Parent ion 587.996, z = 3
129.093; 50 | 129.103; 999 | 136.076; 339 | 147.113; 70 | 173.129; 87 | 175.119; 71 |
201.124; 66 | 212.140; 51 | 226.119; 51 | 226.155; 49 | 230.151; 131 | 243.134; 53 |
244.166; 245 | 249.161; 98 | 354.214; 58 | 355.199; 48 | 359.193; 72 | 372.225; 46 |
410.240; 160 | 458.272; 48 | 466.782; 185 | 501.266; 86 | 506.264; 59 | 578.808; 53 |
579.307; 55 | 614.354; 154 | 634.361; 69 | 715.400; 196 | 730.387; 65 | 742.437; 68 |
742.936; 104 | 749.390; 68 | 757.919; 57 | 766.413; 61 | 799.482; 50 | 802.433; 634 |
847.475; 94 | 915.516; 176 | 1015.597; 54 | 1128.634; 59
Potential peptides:
#1 TKEFKNVLSTLEQPK, secure, 99%
Theoretical neutral mass: 1760.9672 Da; Intensity explained: 71%; Backbone bonds with an ion: 12 of 14; Protein match: Large ribosomal subunit protein uL4 (rplD, P61058); Position in protein: 136-150; Order taken from the database: T1-K2, N6-V7
Labelled peaks:
129.10 y1-H2O
147.11 y1
173.13 internal LS-CO
201.12 internal LS
212.14 b2-H2O
226.12 internal QP
226.16 y2-H2O
230.15 b2
243.13 internal LE
244.17 y2
354.21 y3-H2O
355.20 y3-NH3
359.19 b3
372.23 y3
501.27 y4
506.26 b4
614.35 y5
634.36 b5
715.40 y6
730.39 b6-H2O
757.92 y13-H2O^2
802.43 y7
847.48 b7
915.52 y8
1128.63 y10

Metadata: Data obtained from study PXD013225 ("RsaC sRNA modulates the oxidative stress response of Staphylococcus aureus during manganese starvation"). The specimen is from Staphylococcus aureus. The sample: material: cytoplasmic proteins; method: label-free nanoLC-MS/MS. For digestion, trypsin was used.